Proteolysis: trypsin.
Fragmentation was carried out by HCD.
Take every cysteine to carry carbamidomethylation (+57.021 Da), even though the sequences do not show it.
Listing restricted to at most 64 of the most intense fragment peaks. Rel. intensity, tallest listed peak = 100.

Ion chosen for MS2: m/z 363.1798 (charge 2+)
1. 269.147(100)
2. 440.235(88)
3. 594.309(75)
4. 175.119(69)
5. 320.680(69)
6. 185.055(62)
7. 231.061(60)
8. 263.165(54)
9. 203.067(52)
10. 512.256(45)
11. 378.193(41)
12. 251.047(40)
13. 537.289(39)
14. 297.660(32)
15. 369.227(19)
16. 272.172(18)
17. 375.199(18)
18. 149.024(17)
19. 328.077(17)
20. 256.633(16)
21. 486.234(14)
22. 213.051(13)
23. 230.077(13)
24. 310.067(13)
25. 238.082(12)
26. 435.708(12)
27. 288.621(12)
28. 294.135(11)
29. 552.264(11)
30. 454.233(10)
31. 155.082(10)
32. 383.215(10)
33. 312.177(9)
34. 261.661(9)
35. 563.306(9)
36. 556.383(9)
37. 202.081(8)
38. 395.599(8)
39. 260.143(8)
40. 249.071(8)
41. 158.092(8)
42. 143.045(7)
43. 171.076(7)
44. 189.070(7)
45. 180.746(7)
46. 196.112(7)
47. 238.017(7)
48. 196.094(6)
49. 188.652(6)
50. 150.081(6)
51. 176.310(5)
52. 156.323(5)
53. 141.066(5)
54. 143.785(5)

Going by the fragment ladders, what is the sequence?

Since the precursor at m/z 363.1798 has charge 2+, its neutral mass is 724.345 Da.

The y-ion series, read from the C-terminus, with a start of 19.018 (water plus a proton):
y1 175.119: +156.101 = R
y2 312.177: +137.058 = H
y3 383.215: +71.038 = A
y4 440.235: +57.020 = G
y5 537.289: +97.054 = P
y6 594.309: +57.020 = G
Beyond the last y ion, up to the whole peptide (MH+): 131.04 = M

Peptide matched to the spectrum: MGPGAHR, computed mass 724.344 Da.

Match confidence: almost certain, 99%
What each peak is: 175.119 -> y1 | 312.177 -> y2 | 383.215 -> y3 | 440.235 -> y4 | 537.289 -> y5 | 269.147 -> y5 2+ | 594.309 -> y6 | 297.660 -> y6 2+ | 189.070 -> b2 | 158.092 -> y1-NH3